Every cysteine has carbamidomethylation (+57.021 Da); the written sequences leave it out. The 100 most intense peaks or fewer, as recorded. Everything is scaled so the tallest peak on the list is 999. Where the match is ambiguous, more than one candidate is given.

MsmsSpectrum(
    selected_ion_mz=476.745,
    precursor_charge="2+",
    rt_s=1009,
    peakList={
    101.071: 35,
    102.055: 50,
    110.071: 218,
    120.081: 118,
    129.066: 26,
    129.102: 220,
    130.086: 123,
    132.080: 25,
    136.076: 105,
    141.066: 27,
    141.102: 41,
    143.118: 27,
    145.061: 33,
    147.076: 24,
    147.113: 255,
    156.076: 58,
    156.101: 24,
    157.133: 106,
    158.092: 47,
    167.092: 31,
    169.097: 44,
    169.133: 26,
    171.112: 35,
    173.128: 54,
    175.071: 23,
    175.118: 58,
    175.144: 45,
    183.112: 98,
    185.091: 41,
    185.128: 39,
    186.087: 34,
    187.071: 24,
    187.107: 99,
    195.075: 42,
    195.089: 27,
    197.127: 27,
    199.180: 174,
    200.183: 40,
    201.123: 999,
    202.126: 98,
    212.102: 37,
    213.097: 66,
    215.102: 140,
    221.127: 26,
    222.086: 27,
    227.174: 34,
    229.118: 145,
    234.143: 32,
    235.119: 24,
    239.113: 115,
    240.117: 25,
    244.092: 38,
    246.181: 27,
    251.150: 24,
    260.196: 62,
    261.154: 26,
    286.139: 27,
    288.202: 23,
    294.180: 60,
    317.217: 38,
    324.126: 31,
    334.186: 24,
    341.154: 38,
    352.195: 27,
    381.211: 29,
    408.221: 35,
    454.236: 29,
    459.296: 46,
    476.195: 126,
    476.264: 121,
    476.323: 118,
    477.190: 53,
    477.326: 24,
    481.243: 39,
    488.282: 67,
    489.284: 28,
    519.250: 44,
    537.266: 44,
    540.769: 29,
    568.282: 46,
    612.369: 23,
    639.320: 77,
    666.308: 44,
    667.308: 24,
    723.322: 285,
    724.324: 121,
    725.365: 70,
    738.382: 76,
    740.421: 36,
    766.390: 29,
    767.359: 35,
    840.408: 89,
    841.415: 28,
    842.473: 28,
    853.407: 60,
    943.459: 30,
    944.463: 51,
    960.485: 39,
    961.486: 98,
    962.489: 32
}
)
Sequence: VDVANLQGH
Estimated probability: 99%
PTMs: none | Molecular formula: C40H65N13O14 | Calculated monoisotopic mass: 951.4774 Da | Bonds covered: 8 of 8 | Observed mass: 951.475 Da | Termini: one end was not made by the enzyme
Assignments:
101.071 → imm Q
110.071 → imm H
156.076 → y1
187.107 → a2
213.097 → y2
215.102 → b2
324.126 → y3-NH3
341.154 → y3
454.236 → y4
481.243 → b5-H2O
568.282 → y5
639.320 → y6
738.382 → y7
853.407 → y8

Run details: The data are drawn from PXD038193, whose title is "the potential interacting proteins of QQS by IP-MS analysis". Material from Arabidopsis thaliana was analysed. Conditions of this sample: material: anthers; time: flower stage 12-15; genotype: wild type; extract: anti-FLAG immunoprecipitation. The protease here was trypsin. Fragment spectra were generated by HCD and measured on LTQ.